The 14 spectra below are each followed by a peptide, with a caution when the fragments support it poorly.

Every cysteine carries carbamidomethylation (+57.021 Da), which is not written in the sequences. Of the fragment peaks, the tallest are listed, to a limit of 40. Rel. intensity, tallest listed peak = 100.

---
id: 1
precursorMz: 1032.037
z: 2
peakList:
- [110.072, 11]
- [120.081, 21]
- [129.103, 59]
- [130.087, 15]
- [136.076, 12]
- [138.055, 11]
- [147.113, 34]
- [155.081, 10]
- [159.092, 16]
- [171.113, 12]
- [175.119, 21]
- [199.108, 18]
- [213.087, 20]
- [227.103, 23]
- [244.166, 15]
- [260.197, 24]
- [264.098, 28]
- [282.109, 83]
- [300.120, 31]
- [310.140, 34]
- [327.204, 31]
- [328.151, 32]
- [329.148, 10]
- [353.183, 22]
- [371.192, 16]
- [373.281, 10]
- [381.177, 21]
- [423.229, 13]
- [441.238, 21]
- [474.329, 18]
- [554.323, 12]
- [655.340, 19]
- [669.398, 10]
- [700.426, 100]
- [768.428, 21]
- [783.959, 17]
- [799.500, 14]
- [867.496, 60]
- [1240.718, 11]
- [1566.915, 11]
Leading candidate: [Acetyl]-S[Phospho]TSVPTKNDVLVPETLLK
Confidence: 0.60
Alternative assignments: [Acetyl]-STS[Phospho]VPTKNDVLVPETLLK (confidence 0.20); [Acetyl]-ST[Phospho]SVPTKNDVLVPETLLK (confidence 0.20)
Fragment matches, assuming the first: y1-H2O = 129.10 | y1-NH3 = 130.09 | y1 = 147.11 | b2-H3PO4 = 213.09 | y2 = 260.20 | b3-H3PO4 = 300.12 | internal-PET-H2O = 310.14 | internal-PTK = 327.20 | internal-PET = 328.15 | internal-NDV = 329.15 | y3 = 373.28 | internal-PETL = 441.24 | y4 = 474.33 | internal-PETLL = 554.32 | internal-PTKNDV = 655.34 | y6 = 700.43 | y14 2+ = 783.96 | y7 = 799.50 | y11 = 1240.72 | y14 = 1566.92

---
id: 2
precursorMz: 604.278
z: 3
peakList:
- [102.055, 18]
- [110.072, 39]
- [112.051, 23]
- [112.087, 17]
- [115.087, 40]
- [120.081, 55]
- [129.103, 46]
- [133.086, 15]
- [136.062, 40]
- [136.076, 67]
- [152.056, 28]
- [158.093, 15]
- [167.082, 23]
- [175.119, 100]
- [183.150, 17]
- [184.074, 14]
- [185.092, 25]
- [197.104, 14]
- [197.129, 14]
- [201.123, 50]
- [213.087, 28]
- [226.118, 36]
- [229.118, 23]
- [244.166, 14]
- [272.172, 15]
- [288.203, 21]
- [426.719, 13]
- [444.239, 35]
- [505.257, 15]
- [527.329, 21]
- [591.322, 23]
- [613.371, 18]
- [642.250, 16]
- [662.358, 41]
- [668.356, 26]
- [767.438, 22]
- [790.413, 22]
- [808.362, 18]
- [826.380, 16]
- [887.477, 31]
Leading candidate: GRPSSNSGT[Phospho]PQASSNKR
Confidence: 0.35
Alternative assignments: GRPSSNS[Phospho]GTPQASSNKR (confidence 0.20); GRPSS[Phospho]NSGTPQASSNKR (confidence 0.15); GRPS[Phospho]SNSGTPQASSNKR (confidence 0.15)
Fragment matches, assuming the first: Imm-R-NH3 = 112.09 | y1-NH3 = 158.09 | y1 = 175.12 | b2-NH3 = 197.10 | y8 2+ = 444.24 | y5 = 591.32 | y6 = 662.36 | y7 = 790.41 | b9-H3PO4 = 826.38 | y8 = 887.48

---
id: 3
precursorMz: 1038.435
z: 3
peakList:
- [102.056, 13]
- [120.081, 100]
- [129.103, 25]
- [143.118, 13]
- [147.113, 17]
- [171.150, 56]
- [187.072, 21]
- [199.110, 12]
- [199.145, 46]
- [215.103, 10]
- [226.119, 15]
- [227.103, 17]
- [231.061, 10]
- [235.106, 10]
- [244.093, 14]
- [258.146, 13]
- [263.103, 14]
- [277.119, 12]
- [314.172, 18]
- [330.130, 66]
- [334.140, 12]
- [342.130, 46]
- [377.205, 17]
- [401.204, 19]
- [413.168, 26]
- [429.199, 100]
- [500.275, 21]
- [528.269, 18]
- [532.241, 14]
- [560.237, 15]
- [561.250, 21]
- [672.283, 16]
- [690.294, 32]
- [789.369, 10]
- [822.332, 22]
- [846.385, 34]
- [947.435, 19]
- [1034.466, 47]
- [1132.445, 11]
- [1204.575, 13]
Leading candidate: VVDDVPEDAFFDFEGEGISTGVES[Phospho]DTEK
Confidence: 0.90
Alternative assignments: n/a
Fragment matches: Imm-E = 102.06 | Imm-F = 120.08 | y1-H2O = 129.10 | y1 = 147.11 | a2 = 171.15 | internal-DA = 187.07 | internal-PE-CO = 199.11 | b2 = 199.15 | internal-VD = 215.10 | internal-PE = 227.10 | internal-DD = 231.06 | internal-GEG = 244.09 | y2-H2O = 258.15 | internal-FD = 263.10 | internal-FE = 277.12 | b3 = 314.17 | internal-VDD = 330.13 | internal-DAF = 334.14 | internal-PED = 342.13 | y3 = 377.21 | a4 = 401.20 | internal-PEDA = 413.17 | b4 = 429.20 | a5 = 500.28 | b5 = 528.27 | internal-PEDAF = 560.24 | y5-H3PO4 = 561.25 | y6-H3PO4 = 690.29 | y7-H3PO4 = 789.37 | y8-H3PO4 = 846.39 | y9-H3PO4 = 947.44 | y10-H3PO4 = 1034.47 | y10 = 1132.45 | y12-H3PO4 = 1204.58

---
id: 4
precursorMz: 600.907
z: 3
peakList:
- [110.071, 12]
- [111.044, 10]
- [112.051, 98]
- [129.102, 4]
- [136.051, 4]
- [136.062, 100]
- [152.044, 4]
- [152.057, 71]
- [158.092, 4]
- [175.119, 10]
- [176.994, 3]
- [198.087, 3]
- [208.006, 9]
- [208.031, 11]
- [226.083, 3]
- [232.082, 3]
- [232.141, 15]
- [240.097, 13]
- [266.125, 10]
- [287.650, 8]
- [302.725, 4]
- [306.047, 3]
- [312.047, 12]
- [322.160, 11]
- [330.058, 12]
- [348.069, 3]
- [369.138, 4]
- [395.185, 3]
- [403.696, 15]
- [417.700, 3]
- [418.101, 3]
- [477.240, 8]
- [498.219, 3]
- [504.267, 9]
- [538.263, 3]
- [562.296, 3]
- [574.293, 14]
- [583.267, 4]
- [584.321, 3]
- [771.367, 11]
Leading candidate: HQVNGSAS[Phospho]AGAS[Phospho]PSGTGR
Confidence: 0.60
Alternative assignments: HQVNGS[Phospho]ASAGAS[Phospho]PSGTGR (confidence 0.30)
Fragment matches, assuming the first: Imm-H = 110.07 | y1-NH3 = 158.09 | y1 = 175.12 | y2 = 232.14 | b2 = 266.13 | y6 2+ = 287.65 | y7-H3PO4 2+ = 322.16 | b9-H3PO4 2+ = 417.70 | y5 = 477.24 | y6 = 574.29 | y9-H3PO4 = 771.37

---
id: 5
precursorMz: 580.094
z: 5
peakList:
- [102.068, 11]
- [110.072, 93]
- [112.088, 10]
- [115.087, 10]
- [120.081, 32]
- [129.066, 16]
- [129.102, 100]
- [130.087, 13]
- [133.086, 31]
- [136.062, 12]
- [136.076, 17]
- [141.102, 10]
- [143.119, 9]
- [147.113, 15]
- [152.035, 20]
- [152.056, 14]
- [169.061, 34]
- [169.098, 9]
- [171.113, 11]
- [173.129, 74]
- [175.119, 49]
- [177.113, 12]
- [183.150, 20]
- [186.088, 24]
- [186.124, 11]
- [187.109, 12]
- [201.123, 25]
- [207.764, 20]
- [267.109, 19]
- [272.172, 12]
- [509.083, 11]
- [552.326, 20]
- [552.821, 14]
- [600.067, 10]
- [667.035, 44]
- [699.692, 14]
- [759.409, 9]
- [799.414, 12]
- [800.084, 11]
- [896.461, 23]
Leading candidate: GQSLDNGKPLATERPRIS[Phospho]PTGTVHER
Confidence: 0.25
Alternative assignments: GQS[Phospho]LDNGKPLATERPRISPTGTVHER (confidence 0.25); GQSLDNGKPLAT[Phospho]ERPRISPTGTVHER (confidence 0.05); another sequence or form (confidence 0.45)
Fragment matches, assuming the first: Imm-H = 110.07 | Imm-R-NH3 = 112.09 | b2-NH3 = 169.06 | y1 = 175.12 | b2 = 186.09 | y18 3+ = 699.69 | y7 = 799.41 | y8 = 896.46

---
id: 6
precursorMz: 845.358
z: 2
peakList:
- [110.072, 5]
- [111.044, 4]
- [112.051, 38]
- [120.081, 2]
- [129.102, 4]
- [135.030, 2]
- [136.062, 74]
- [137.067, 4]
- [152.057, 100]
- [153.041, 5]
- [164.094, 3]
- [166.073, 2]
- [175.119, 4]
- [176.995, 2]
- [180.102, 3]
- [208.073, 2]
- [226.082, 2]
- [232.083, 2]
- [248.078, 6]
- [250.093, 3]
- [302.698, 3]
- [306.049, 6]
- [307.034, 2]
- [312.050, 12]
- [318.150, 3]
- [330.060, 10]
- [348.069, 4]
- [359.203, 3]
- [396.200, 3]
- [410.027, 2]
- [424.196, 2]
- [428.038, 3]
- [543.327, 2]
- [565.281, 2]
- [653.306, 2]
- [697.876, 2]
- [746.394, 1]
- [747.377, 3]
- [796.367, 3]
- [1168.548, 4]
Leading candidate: AGSAHGTMASGVHS[Phospho]PSR
Confidence: 0.80
Alternative assignments: AGSAHGTMAS[Phospho]GVHSPSR (confidence 0.05); another sequence or form (confidence 0.15)
Fragment matches, assuming the first: Imm-H = 110.07 | y1 = 175.12 | y3 = 359.20 | a5 = 396.20 | b5 = 424.20 | y5-H3PO4 = 565.28 | y13-H3PO4 2+ = 653.31 | precursor-H3PO4 2+ = 796.37 | y12-H3PO4 = 1168.55

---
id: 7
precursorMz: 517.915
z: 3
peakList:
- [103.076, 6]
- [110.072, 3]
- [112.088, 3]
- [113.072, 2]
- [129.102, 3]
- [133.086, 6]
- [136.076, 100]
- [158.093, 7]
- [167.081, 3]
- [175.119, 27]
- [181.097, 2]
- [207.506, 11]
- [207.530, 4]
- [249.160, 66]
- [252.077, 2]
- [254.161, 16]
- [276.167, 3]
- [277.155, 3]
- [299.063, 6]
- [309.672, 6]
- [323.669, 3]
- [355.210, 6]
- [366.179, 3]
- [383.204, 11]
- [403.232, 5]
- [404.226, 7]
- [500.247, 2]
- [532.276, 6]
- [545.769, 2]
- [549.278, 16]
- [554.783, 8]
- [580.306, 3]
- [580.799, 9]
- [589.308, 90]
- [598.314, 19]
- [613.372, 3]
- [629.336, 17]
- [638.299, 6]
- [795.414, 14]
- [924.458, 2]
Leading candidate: YIPREPS[Phospho]PQQTR
Confidence: 0.99
Alternative assignments: n/a
Fragment matches: Imm-R-NH3 = 112.09 | Imm-Y = 136.08 | y1-NH3 = 158.09 | y1 = 175.12 | a2 = 249.16 | internal-PR = 254.16 | y2 = 276.17 | b2 = 277.16 | internal-PRE = 383.20 | y3 = 404.23 | y10-H3PO4 2+ = 589.31 | y5 = 629.34 | y10 2+ = 638.30 | y7-H3PO4 = 795.41 | y8-H3PO4 = 924.46

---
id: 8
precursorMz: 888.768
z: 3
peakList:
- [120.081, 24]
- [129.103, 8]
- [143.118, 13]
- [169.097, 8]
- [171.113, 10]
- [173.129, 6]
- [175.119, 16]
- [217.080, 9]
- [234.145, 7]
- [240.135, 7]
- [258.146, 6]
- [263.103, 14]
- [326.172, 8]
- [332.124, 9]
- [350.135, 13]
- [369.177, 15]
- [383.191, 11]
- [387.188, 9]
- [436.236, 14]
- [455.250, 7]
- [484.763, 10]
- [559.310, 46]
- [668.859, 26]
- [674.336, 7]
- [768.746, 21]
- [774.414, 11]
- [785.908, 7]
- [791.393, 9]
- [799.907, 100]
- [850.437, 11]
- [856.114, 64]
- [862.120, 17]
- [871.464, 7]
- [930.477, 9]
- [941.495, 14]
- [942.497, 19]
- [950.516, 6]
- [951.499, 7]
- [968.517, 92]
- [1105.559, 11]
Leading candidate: FDSLNLSNAGSRPRT[Phospho]PPPSSSALGR
Confidence: 0.85
Alternative assignments: another sequence or form (confidence 0.15)
Fragment matches: Imm-F = 120.08 | internal-LG-CO = 143.12 | internal-LG = 171.11 | y1 = 175.12 | b2 = 263.10 | b3-H2O = 332.12 | b3 = 350.14 | internal-PPSS = 369.18 | y9 2+ = 436.24 | y10 2+ = 484.76 | y8 = 774.41 | b15-H3PO4 2+ = 799.91 | precursor-H3PO4 3+ = 856.11 | y9 = 871.46 | y10-NH3 = 951.50 | y10 = 968.52

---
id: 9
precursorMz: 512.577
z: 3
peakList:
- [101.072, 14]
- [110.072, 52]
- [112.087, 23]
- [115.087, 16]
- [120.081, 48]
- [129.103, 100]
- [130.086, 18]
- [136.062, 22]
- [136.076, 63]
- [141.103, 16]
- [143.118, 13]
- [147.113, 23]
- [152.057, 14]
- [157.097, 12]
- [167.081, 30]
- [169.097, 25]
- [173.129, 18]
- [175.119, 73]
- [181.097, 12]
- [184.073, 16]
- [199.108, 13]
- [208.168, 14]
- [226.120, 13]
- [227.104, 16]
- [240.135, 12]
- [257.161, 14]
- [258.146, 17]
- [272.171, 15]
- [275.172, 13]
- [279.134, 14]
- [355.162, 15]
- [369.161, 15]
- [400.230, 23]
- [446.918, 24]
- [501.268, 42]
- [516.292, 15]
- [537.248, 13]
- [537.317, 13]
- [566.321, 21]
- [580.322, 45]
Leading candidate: APS[Phospho]MPALSSLPEQK
Confidence: 0.40
Alternative assignments: APSMPALS[Phospho]SLPEQK (confidence 0.35); APSMPALSS[Phospho]LPEQK (confidence 0.15)
Fragment matches, assuming the first: Imm-Q = 101.07 | y1-H2O = 129.10 | y1-NH3 = 130.09 | a2 = 141.10 | y1 = 147.11 | b2 = 169.10 | y2-H2O = 257.16 | y2-NH3 = 258.15 | y2 = 275.17 | b4-H3PO4 = 369.16 | y4 = 501.27 | b6-H3PO4 = 537.25

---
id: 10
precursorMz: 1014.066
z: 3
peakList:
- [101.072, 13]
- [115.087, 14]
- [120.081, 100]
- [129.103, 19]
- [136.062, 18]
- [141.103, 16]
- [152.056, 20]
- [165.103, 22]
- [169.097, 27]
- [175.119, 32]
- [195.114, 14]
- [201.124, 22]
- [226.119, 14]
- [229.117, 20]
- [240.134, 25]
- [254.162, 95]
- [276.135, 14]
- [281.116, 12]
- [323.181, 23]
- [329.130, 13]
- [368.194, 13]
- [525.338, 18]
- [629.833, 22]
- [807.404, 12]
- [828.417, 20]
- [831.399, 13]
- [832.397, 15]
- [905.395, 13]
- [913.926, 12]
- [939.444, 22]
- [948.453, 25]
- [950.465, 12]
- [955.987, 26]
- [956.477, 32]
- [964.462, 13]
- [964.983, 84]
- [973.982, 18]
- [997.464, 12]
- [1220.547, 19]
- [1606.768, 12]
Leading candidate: FQDNEDAEPSEGES[Phospho]S[Phospho]PFEEVSRPAAR
Confidence: 0.40
Alternative assignments: FQDNEDAEPS[Phospho]EGESS[Phospho]PFEEVSRPAAR (confidence 0.10); another sequence or form (confidence 0.50)
Fragment matches, assuming the first: Imm-Q = 101.07 | Imm-F = 120.08 | y1 = 175.12 | b2 = 276.14 | y11 2+ = 629.83 | y16-H3PO4 2+ = 905.40

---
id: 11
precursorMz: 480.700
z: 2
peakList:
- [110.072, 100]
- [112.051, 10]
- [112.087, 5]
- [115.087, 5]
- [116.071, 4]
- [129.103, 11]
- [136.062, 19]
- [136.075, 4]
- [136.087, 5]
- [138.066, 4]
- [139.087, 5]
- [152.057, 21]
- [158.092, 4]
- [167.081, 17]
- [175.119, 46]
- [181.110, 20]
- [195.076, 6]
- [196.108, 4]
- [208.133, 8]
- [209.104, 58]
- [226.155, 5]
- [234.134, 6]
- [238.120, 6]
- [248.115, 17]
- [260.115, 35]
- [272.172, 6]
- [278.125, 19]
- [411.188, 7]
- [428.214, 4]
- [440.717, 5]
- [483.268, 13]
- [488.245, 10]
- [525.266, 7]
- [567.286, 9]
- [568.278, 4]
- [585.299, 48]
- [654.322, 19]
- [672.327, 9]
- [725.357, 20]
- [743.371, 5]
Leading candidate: HAS[Phospho]PPTDR
Confidence: 0.99
Alternative assignments: n/a
Fragment matches: Imm-H = 110.07 | Imm-R-NH3 = 112.09 | y1-NH3 = 158.09 | y1 = 175.12 | a2 = 181.11 | b2 = 209.10 | b3-H3PO4 = 278.13 | internal-PPTD = 411.19 | y4 = 488.25 | y5-H2O = 567.29 | y5-NH3 = 568.28 | y5 = 585.30 | y6-H3PO4 = 654.32 | y7-H3PO4 = 725.36

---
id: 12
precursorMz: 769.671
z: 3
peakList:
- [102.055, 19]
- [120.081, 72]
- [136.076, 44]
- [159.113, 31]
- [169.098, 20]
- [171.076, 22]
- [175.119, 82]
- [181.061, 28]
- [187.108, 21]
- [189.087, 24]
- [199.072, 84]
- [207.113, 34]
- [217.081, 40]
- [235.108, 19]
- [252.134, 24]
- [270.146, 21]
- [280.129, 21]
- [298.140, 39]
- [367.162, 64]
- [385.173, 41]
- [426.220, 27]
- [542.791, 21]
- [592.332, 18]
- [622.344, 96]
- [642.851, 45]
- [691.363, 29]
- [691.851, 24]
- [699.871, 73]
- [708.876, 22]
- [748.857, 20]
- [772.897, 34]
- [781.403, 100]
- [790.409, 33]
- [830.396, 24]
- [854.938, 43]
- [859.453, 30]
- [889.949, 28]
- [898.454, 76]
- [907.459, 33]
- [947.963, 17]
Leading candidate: ES[Phospho]VSFYNTVSRPAS[Phospho]PVGGHR
Confidence: 0.75
Alternative assignments: ESVS[Phospho]FYNTVSRPAS[Phospho]PVGGHR (confidence 0.15); ESVSFY[Phospho]NTVSRPAS[Phospho]PVGGHR (confidence 0.05)
Fragment matches, assuming the first: a1 = 102.06 | Imm-F = 120.08 | Imm-Y = 136.08 | internal-VS-CO = 159.11 | internal-PA = 169.10 | y1 = 175.12 | internal-VS = 187.11 | b2-H3PO4 = 199.07 | internal-SF-CO = 207.11 | internal-SF = 235.11 | b3-H3PO4 = 298.14 | b4-H3PO4 = 385.17 | y4 = 426.22 | y6 = 622.34 | y7-H3PO4 = 691.36 | y13-H2O 2+ = 691.85 | y14-H3PO4 2+ = 708.88 | y14-H2O 2+ = 748.86 | y15-H3PO4 2+ = 790.41 | y15-H2O 2+ = 830.40 | y9-H3PO4 = 859.45 | y17-H3PO4 2+ = 907.46

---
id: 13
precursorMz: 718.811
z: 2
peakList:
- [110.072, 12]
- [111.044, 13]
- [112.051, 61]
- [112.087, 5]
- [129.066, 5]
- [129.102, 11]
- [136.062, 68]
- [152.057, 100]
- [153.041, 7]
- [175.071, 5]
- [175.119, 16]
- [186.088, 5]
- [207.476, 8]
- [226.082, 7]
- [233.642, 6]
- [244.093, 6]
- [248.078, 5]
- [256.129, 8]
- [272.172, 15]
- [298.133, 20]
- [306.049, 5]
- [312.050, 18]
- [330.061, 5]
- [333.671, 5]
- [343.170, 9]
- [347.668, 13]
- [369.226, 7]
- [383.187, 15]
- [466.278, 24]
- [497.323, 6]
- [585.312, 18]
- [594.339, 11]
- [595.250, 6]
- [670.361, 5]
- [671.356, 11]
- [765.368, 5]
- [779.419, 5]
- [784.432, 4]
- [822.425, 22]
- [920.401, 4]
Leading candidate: SSVNEPAS[Phospho]PGGQAR
Confidence: 0.90
Alternative assignments: n/a
Fragment matches: Imm-R-NH3 = 112.09 | b2 = 175.07 | y1 = 175.12 | b3-H2O = 256.13 | y6 = 585.31 | y9-H3PO4 = 822.43 | y9 = 920.40

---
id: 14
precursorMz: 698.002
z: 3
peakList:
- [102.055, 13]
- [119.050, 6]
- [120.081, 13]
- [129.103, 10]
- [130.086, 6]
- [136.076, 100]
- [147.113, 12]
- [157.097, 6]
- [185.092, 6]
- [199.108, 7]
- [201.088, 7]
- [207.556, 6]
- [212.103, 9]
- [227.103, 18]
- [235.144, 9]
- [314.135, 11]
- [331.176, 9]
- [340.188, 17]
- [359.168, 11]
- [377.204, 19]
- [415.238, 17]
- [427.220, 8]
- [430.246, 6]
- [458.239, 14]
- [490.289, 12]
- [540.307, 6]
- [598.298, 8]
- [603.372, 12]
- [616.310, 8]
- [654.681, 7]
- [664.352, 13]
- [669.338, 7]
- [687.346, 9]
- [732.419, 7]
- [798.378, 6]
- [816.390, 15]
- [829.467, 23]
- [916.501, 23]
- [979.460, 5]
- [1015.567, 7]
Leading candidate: AAS[Phospho]FVGTAEYVSPELLTEK
Confidence: 0.95
Alternative assignments: AASFVGT[Phospho]AEYVSPELLTEK (confidence 0.05)
Fragment matches, assuming the first: Imm-E = 102.06 | Imm-F = 120.08 | y1-H2O = 129.10 | y1-NH3 = 130.09 | Imm-Y = 136.08 | y1 = 147.11 | internal-VG = 157.10 | internal-SP = 185.09 | internal-PE-CO = 199.11 | internal-AE = 201.09 | b3-H3PO4 = 212.10 | internal-PE = 227.10 | internal-SPE = 314.14 | internal-PEL = 340.19 | b4-H3PO4 = 359.17 | y3 = 377.20 | y7 2+ = 415.24 | internal-SPEL = 427.22 | b5-H3PO4 = 458.24 | y4 = 490.29 | y5 = 603.37 | b7-H3PO4 = 616.31 | b8-H3PO4 = 687.35 | y6 = 732.42 | b9-H3PO4 = 816.39 | y7 = 829.47 | y8 = 916.50 | b10-H3PO4 = 979.46 | y9 = 1015.57

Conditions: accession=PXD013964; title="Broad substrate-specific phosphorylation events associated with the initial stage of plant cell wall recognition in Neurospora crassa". Species sampled: Neurospora crassa. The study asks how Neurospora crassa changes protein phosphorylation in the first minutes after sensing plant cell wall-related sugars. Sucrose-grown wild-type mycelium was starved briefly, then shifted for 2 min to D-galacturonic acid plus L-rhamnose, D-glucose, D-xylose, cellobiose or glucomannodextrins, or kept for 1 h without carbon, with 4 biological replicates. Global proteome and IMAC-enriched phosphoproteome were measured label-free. Digestion protease: trypsin. Measurements were performed with Q Exactive as the instrument.